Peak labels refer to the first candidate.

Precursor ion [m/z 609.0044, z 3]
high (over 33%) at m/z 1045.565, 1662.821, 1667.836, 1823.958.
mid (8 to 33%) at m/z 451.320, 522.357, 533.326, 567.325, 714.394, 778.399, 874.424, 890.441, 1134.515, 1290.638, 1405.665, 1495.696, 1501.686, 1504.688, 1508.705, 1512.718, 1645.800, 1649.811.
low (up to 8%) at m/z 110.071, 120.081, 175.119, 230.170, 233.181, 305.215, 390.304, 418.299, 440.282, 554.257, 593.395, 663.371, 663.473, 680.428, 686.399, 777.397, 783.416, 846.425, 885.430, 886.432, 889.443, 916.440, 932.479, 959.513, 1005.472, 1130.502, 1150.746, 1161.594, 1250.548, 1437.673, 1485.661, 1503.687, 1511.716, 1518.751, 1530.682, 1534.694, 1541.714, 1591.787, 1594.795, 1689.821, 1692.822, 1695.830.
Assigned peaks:
imm. F 120.08
cleaved tag 305.22
y1 451.32
y2 522.36
b5 567.33
y3 593.40
y4 680.43
a6 686.40
b6 714.39
a7 846.43
b7 874.42
Proposed sequence: REPLAFC(+57.02)LGTSAAK(+304.21)
Confidence in the match: highly likely
Alternatives: none
Chemical formula: C74[13C]7H134N20[15N]2O23S; Calculated mass: 1823.9888 Da; Error: +1.4 ppm; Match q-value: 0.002; Protein match: Long-chain fatty acid transport protein 1 (Slc27a1, P97849); Residues: 164-177; Residues whose order the peaks leave open: R1-A5, L8-T10

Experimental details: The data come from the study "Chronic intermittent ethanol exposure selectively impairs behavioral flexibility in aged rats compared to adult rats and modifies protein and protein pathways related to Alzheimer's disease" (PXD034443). Derived from Rattus norvegicus. Sample conditions: material: hippocampus; time: young adult (8 weeks old at start); tmt mix: ethanol gavage and water gavage rats; fraction: 3. The digest was prepared with trypsin. Analysis was carried out on Q Exactive HF.